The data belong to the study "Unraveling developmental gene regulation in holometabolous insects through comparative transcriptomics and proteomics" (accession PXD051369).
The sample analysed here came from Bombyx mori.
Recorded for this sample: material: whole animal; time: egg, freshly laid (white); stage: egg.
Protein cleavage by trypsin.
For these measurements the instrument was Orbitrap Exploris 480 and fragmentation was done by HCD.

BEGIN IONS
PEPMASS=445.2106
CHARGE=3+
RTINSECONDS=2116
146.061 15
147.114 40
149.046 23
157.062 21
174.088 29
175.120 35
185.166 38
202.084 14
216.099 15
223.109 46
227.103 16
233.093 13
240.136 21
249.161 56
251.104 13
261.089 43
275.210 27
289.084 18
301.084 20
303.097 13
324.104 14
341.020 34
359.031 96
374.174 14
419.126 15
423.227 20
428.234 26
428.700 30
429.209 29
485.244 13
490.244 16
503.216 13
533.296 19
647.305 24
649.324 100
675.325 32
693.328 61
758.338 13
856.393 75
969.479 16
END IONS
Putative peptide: NSYIYC[+57.0215]EEKK (0.99)
PTMs: carbamidomethylation on C6
Formula: C58H88N14O20S
Precursor error: +6.0 ppm
Bond coverage: 7 of 9
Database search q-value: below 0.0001
Measured neutral mass: 1332.610 Da
Stretches of unproven order: N1-S2
Fragment ions: y_1 (147.114) | y_2 (275.210) | y_4 (533.296) | y_5 (693.328) | y_6 (856.393) | y_6^2+ (428.700) | y_7 (969.479) | y_7^2+ (485.244) | b_2 (202.084) | a_2 (174.088) | int(C[+57.0215]EE) (419.126)